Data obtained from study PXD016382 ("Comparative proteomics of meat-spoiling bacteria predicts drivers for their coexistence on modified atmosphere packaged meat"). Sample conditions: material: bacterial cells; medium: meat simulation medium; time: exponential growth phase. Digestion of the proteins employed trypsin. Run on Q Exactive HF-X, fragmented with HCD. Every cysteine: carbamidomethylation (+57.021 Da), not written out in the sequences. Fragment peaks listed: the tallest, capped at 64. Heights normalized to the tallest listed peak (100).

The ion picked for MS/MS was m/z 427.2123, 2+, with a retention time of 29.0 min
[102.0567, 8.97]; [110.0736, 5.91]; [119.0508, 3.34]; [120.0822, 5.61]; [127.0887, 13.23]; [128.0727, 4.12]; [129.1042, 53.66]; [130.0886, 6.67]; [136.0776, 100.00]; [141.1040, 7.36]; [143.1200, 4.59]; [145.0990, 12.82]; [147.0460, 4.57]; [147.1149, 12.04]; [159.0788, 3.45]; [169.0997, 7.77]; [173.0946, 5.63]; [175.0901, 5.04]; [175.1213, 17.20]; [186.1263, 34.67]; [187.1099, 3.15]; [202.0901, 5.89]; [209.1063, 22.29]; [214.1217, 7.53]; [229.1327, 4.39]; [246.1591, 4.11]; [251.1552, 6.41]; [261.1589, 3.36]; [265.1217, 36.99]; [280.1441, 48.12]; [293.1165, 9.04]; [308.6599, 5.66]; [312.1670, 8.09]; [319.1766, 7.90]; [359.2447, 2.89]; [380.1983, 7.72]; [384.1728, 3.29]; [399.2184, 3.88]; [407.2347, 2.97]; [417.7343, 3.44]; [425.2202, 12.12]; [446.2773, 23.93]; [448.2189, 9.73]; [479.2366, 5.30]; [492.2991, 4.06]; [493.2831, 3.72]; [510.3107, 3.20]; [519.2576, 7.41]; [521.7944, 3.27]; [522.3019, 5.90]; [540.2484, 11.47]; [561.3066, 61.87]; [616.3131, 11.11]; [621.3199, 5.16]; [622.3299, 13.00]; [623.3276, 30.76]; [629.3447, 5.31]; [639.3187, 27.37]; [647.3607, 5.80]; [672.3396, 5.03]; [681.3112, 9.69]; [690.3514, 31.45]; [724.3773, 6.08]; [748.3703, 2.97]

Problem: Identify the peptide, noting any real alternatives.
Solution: {"YEDSLAR": "99%"}

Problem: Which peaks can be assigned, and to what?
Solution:
immonium E	102.0567
immonium Y	136.0776
y1	175.1213
y2-17	229.1327
y2	246.1591
a2	265.1217
b2	293.1165
y3	359.2447
y4	446.2773
y5	561.3066
y6-18	672.3396
y6	690.3514

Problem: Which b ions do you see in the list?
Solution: b2.

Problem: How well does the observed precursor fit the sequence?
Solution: The theoretical m/z is 427.2061, which gives an error of +14.4 ppm.